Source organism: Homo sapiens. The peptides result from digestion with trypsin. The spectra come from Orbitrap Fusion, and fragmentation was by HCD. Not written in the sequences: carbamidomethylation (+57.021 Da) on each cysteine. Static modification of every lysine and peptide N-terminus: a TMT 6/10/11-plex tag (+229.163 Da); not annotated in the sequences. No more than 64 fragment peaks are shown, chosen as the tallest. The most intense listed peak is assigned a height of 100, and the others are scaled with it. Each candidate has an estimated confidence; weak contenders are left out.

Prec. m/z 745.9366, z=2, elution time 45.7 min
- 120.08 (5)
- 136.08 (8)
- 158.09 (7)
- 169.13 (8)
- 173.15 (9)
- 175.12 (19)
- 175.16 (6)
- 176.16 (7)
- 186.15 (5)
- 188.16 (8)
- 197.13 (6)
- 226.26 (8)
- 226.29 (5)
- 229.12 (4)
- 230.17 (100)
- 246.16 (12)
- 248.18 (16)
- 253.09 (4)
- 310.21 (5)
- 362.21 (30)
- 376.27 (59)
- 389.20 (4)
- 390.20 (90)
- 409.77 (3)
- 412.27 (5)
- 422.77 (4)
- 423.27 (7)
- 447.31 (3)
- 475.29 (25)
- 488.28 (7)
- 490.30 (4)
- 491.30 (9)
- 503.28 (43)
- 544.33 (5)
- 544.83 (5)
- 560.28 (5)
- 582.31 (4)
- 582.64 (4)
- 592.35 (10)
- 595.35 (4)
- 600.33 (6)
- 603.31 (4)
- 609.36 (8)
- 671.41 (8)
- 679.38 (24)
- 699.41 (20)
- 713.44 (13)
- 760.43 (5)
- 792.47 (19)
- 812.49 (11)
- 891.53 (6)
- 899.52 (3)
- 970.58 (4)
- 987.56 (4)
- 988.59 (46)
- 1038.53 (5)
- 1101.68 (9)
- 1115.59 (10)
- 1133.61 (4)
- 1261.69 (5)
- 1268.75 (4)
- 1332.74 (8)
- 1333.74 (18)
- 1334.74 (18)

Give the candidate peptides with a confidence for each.
CLPVLSTDK
Match probability: 99%

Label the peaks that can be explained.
{"y1": 376.27, "y2": 491.30, "y3": 592.35, "y4": 679.38, "y5": 792.47, "y6": 891.53, "y7": 988.59, "y8": 1101.68, "b1": 390.20, "b2": 503.28, "b3": 600.33, "b4": 699.41, "b5": 812.49, "b6": 899.52, "b8": 1115.59, "y7-H2O": 970.58, "a1": 362.21, "a2": 475.29, "a4": 671.41, "internal PV-CO": 169.13, "internal PV": 197.13, "internal LPV": 310.21, "tag ion": 230.17}

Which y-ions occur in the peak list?
y1, y2, y3, y4, y5, y6, y7 and y8.